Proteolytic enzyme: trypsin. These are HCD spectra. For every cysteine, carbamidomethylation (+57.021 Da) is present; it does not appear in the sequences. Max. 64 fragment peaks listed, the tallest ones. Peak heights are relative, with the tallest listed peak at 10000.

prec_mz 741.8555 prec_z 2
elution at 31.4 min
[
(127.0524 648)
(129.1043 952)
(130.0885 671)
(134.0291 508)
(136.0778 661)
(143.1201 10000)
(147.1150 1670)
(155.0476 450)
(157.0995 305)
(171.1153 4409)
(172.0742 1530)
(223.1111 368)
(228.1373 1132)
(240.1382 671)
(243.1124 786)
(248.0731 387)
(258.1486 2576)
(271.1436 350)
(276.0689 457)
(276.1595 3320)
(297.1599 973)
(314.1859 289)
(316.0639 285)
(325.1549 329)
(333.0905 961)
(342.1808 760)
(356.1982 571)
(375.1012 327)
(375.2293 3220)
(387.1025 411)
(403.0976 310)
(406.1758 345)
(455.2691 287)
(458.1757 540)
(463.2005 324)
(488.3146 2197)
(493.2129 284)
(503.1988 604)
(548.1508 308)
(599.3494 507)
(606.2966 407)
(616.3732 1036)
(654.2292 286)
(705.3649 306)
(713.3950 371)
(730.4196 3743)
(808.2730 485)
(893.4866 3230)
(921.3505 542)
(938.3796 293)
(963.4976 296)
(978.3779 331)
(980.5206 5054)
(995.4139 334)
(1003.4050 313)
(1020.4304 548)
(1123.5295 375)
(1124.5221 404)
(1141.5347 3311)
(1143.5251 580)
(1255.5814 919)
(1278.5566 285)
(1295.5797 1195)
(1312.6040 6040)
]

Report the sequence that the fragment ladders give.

The precursor at m/z 741.8555, charge 2+, has a neutral mass of 1481.696 Da.

The y ions, taken from the C-terminus, build up from water plus a proton (19.018):
y1 147.1150: +128.0972 = K
y2 276.1595: +129.0445 = E
y3 375.2293: +99.0698 = V
y4 488.3146: +113.0853 = L/I
y5 616.3732: +128.0586 = Q
y6 730.4196: +114.0464 = N
y7 893.4866: +163.0670 = Y
y8 980.5206: +87.0340 = S
y10 1255.5814: +275.0608 = a gap, perhaps C(+57.02) + D
y11 1312.6040: +57.0226 = G
Intact peptide (MH+) less the final y ion: 170.10 = a gap, perhaps A + V, or G + L/I

b ladder, read from the N-terminal end, beginning with a proton (1.007):
b2 171.1153: +170.1080 = a gap, perhaps A + V, or G + L/I
b3 228.1373: +57.0220 = G
b5 503.1988: +275.0615 = a gap, perhaps C(+57.02) + D

Reading, N- to C-terminus: <gap 170.1080>G<gap 275.0615>SYNQLVEK (unresolved stretches are given as masses). Leu and Ile weigh the same, so both are written L.

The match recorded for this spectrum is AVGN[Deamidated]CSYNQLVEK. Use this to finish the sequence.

- AV: calculated 170.106, observed 170.1080
- N[Deamidated]C[Carbamidomethyl]: calculated 275.058, observed 275.0615
The whole peptide comes to 1481.682 Da, against 1481.696 measured.

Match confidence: 0.99
Assigned peaks: 129.1043 = y1-H2O+, 130.0885 = y1-NH3+, 136.0778 = imm(Y), 143.1201 = a2+, 147.1150 = y1+, 157.0995 = internal VG, 171.1153 = b2+, 228.1373 = b3+, 243.1124 = internal NQ, 248.0731 = internal CS, 258.1486 = y2-H2O+, 276.0689 = internal N[Deamidated]C, 276.1595 = y2+, 325.1549 = b4-H2O+, 333.0905 = internal GN[Deamidated]C, 356.1982 = internal NQL, 375.2293 = y3+, 406.1758 = internal YNQ, 455.2691 = internal NQLV, 488.3146 = y4+, 493.2129 = internal SYNQ, 503.1988 = b5+, 599.3494 = y5-NH3+, 616.3732 = y5+, 713.3950 = y6-NH3+, 730.4196 = y6+, 893.4866 = y7+, 963.4976 = y8-NH3+, 978.3779 = b9-NH3+, 980.5206 = y8+, 1123.5295 = y9-NH3+, 1255.5814 = y10+, 1295.5797 = y11-NH3+, 1312.6040 = y11+